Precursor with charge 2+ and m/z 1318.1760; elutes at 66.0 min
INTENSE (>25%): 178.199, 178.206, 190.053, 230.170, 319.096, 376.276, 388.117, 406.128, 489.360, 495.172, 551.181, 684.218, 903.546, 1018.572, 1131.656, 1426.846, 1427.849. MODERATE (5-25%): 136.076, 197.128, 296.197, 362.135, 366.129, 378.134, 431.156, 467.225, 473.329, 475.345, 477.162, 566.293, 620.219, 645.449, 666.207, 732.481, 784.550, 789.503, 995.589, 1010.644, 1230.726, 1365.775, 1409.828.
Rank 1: (ac)-M(ox)ESYDVIANQPVVIDNGSGVIK(tmt)
Chance of being right: 99%
Lower-ranked matches: nothing close
Mods: acetylation on the N-terminus, oxidation on M1 and a TMT 6/10/11-plex tag on K22
Precursor mass error: -1.5 ppm
Bond coverage: 14 of 21
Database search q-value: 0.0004
Measured neutral mass: 2634.337 Da
Stretches of unproven order: Y4-D5, V6-Q10, P11-V12, G19-V20
Explained peaks:
376.276  y1
489.360  y2
645.449  y4
732.481  y5
789.503  y6
903.546  y7
1018.572  y8
1131.656  y9
1230.726  y10
1426.846  y12
190.053  b1
319.096  b2
406.128  b3
684.218  b5
1409.828  y12-NH3
388.117  b3-H2O
551.181  b4-H2O
620.219  b5-CH4SO
666.207  b5-H2O
378.134  a3
197.128  int(PV)
296.197  int(PVV)
366.129  int(SYD)
495.172  int(ESYD)
136.076  imm(Y)
230.170  whole tag
1427.849  y12 M+1

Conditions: Organism: Mus musculus. Sample conditions: run type: fraction series; material: liver; genotype: Hlcs floxed; time: 24 h fasted; tmt mix: eGFP-injected control and iCre-injected Hlcs liver knockout; fraction: 19. The peptides come from proteins digested with trypsin. Instrument: Orbitrap Fusion Lumos; fragmentation: HCD.